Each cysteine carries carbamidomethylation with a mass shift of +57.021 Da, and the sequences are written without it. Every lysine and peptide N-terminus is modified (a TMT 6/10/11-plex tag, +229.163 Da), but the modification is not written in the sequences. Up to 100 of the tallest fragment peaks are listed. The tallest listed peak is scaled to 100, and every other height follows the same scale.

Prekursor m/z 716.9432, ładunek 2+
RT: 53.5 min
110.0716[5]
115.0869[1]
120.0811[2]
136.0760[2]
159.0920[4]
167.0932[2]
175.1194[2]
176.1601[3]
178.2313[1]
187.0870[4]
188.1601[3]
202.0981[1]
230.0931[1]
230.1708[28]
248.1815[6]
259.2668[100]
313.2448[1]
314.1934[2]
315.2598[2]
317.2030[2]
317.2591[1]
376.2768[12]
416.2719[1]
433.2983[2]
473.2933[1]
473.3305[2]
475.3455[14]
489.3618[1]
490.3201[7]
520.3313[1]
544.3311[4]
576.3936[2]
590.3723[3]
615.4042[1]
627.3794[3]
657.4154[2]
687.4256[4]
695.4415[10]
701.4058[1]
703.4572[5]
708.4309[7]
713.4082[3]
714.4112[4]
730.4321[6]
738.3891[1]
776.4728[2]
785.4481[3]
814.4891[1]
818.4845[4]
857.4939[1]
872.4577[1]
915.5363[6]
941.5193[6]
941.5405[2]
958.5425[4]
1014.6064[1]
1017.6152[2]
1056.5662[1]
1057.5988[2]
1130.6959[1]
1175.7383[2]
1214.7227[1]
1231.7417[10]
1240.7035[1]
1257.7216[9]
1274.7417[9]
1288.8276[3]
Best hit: SVQIAESLK [fairly confident, 90%]
Modifications: only the fixed ones
Formula: C58[13C]8H115N13[15N]2O19
Monoisotopic mass: 1431.8703 Da
Precursor mass error: +1.1 ppm
Backbone bonds with an ion: 7 of 8
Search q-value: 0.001
From protein: Aspartate-semialdehyde dehydrogenase (asd, Q04797)
Residues: 333-341
Species: Bacillus subtilis
Order not fixed by the main ion series: A5-E6
Peak assignments:
| m/z | ion |
|---|---|
| 230.1708 | whole tag |
| 376.2768 | y1 |
| 708.4309 | prec-NH3++ |
| 544.3311 | b3 |
| 687.4256 | y4-H2O |
| 1017.6152 | y7 |
| 317.2030 | b1 |
| 776.4728 | y5 |
| 657.4154 | b4 |
| 576.3936 | y3 |
| 857.4939 | b6 |
| 416.2719 | b2 |
| 489.3618 | y2 |

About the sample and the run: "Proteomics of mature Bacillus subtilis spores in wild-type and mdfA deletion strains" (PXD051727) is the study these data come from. Sample: Bacillus subtilis PY79. Conditions of this sample: strain: PY79; material: mature spores; extract: high pH reversed-phase peptide fraction; fraction: 4. Proteolysis was carried out with trypsin. The peptides were measured on Orbitrap Fusion.